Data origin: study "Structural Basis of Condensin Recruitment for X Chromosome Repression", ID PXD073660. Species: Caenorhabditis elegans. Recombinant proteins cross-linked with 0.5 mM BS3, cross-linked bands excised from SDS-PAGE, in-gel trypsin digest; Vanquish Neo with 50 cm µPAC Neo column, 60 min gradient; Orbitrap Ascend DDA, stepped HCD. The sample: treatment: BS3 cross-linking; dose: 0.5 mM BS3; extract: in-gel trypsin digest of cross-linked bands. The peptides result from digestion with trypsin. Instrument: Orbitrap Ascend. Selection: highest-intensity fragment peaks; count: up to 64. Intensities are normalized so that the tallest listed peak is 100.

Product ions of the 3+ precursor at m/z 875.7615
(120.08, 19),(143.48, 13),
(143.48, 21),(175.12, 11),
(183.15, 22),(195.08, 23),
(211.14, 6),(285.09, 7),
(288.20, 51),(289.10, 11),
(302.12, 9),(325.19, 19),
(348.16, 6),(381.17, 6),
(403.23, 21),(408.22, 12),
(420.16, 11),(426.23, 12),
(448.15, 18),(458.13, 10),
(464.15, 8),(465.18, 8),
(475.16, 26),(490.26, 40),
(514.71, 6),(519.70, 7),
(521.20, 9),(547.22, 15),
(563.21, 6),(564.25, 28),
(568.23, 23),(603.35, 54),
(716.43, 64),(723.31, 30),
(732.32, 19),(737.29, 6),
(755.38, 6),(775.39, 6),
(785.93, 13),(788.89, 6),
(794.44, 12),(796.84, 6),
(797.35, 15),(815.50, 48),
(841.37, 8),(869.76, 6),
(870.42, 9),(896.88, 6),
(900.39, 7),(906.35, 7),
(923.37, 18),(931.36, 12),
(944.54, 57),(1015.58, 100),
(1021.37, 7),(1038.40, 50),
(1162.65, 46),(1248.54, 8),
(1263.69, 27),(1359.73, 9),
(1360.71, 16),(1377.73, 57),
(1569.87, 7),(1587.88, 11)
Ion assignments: [(175.12, "y1+"), (288.20, "y2+"), (403.23, "y3+"), (490.26, "y4+"), (603.35, "y5+"), (716.43, "y6+"), (815.50, "y7+"), (944.54, "y8+"), (1015.58, "y9+"), (1162.65, "y10+"), (1263.69, "y11+"), (1377.73, "y12+"), (1587.88, "y14+"), (794.44, "y14++"), (775.39, "y20+++"), (302.12, "b2+"), (465.18, "b3+"), (564.25, "b4+"), (923.37, "b7+"), (1038.40, "b8+"), (1248.54, "b10+"), (1359.73, "y12-H2O+"), (1360.71, "y12-NH3+"), (1569.87, "y14-H2O+"), (785.93, "y14-NH3++"), (285.09, "b2-NH3+"), (448.15, "b3-NH3+"), (547.22, "b4-NH3+"), (906.35, "b7-NH3+"), (1021.37, "b8-NH3+"), (869.76, "prec-H2O+++"), (183.15, "PI-CO internal"), (211.14, "PI internal"), (289.10, "C(cam)Q internal"), (325.19, "PIN internal"), (348.16, "FAE internal"), (426.23, "PINT internal"), (475.16, "C(cam)QAD internal"), (120.08, "immonium F")]
Proposed peptide: (+26)-QM(ox)YVC(cam)QADPINTFAEVLISDLR - low
Observed mass: 2624.263 Da